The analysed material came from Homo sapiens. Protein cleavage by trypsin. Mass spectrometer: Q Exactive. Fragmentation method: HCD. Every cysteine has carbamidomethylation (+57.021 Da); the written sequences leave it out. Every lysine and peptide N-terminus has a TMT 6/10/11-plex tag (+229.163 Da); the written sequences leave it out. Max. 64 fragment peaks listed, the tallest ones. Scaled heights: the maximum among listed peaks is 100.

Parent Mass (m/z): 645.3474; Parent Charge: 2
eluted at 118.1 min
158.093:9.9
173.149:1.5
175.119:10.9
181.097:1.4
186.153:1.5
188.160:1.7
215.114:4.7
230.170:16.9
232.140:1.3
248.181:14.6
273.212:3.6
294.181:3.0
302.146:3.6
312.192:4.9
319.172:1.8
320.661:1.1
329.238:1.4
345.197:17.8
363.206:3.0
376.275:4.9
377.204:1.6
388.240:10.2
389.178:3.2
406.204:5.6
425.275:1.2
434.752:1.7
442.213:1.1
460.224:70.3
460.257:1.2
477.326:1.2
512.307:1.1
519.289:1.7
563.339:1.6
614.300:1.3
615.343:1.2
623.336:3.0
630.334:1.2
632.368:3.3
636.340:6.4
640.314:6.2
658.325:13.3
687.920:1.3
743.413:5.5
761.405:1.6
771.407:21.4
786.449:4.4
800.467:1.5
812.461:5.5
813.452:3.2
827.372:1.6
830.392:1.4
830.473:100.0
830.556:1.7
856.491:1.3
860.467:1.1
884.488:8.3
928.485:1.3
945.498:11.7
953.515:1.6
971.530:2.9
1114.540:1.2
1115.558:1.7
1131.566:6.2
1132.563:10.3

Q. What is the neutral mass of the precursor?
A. Evaluating 2 × (m/z − 1.00728) gives 1288.680 Da.

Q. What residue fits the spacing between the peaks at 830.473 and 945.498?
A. It works out to 115.025, which fits aspartate (D) (residue mass 115.027).

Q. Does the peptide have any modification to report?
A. No reportable modification.

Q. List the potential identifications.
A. DDPTLLSSGR - very high, 99%

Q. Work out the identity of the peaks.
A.
- 175.119: y(1) +R
- 232.140: y(2) +G
- 319.172: y(3) +S
- 406.204: y(4) +S
- 519.289: y(5) +L
- 632.368: y(6) +L
- 830.473: y(8) +PT
- 945.498: y(9) +D
- 345.197: b(1) +D
- 460.224: b(2) +D
- 658.325: b(4) +PT
- 771.407: b(5) +L
- 884.488: b(6) +L
- 971.530: b(7) +S
- 158.093: y(1)-NH3
- 215.114: y(2)-NH3
- 302.146: y(3)-NH3
- 389.178: y(4)-NH3
- 615.343: y(6)-NH3
- 812.461: y(8)-H2O
- 813.452: y(8)-NH3
- 442.213: b(2)-H2O
- 640.314: b(4)-H2O
- 953.515: b(7)-H2O
- 630.334: a(4)
- 743.413: a(5)
- 636.340: precursor-H2O++
- 294.181: internal PTL-H2O
- 312.192: internal PTL
- 425.275: internal PTLL
- 512.307: internal PTLLS
- 230.170: intact tag

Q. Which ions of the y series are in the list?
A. y1, y2, y3, y4, y5, y6, y8 and y9.